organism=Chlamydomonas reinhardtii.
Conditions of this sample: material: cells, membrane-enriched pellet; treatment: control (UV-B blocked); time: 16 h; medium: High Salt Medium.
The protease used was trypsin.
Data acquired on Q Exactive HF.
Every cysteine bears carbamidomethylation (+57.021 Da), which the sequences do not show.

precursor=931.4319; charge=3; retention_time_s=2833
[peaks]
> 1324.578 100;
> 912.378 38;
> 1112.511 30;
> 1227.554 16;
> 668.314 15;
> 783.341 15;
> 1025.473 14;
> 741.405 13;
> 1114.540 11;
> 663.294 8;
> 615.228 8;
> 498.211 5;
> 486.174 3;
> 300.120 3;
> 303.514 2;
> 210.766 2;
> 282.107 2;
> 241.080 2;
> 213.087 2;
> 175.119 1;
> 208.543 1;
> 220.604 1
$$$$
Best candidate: LPPHPAQLPDSGEEPDSLEDAVYCR, 0.90
Theoretical neutral mass: 2791.2759 Da
Precursor error: -0.7 ppm
Intensity explained: 84%
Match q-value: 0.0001
From protein: Bifunctional lysine-specific demethylase and histidyl-hydroxylase (CHLRE_07g356600v5, A0A2K3DLP9)
Position in protein: 410-434
Taxon: Chlamydomonas reinhardtii
Observed mass: 2791.274 Da
Fragment annotation:
175.119,y1
213.087,int. PD
282.107,int. PDS-H2O
300.120,int. PDS
498.211,y3
615.228,int. PDSGEE
668.314,y5
741.405,b7
783.341,y6
912.378,y7
1025.473,y8
1112.511,y9
1324.578,y11